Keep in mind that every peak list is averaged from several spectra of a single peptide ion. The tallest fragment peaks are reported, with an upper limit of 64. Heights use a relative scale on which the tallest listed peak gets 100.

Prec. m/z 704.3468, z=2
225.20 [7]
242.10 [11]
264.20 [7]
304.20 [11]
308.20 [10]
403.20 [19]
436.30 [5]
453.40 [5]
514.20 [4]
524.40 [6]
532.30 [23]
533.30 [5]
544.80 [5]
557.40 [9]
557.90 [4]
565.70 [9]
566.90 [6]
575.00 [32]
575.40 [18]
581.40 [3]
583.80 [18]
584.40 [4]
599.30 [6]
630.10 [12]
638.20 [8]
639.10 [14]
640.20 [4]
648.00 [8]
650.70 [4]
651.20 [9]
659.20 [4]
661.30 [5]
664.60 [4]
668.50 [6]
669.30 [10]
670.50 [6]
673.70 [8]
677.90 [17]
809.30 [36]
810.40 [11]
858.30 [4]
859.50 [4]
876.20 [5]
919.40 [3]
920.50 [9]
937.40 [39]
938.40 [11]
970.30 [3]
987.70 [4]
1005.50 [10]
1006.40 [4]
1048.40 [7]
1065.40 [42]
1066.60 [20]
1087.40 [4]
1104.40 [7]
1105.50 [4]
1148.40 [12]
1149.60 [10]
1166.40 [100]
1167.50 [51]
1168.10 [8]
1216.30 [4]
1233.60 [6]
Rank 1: IQTQQNYEVER (near certain, 99%)
Molecular formula: C59H94N18O22
From protein: UV excision repair protein rhp23 (rhp23, O74803)
Species: Schizosaccharomyces pombe
Residues the ladder does not order: N6-Y7
Matched peaks: b2-17 at 225.20; b2 at 242.10; y2 at 304.20; y3 at 403.20; b4-18 at 453.40; y4-18 at 514.20; y4 at 532.30; y9-18^2+ at 575.00; b5-18 at 581.40; y9^2+ at 583.80; b5 at 599.30; y10^2+ at 648.00; y6 at 809.30; y6 isotope at 810.40; b7-18 at 858.30; b7 at 876.20; y7-18 at 919.40; y7-17 at 920.50; y7 at 937.40; y7 isotope at 938.40; b8 at 1005.50; b8 isotope at 1006.40; y8-17 at 1048.40; y8 at 1065.40; y8 isotope at 1066.60; b9-17 at 1087.40; b9 at 1104.40; b9 isotope at 1105.50; y9-18 at 1148.40; y9-18 isotope at 1149.60; y9 at 1166.40; y9 isotope at 1167.50; b10 at 1233.60

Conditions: The biological material was derived from Schizosaccharomyces pombe. Tandem mass spectra were obtained by CID. Fragment m/z values are accurate only to about 0.5.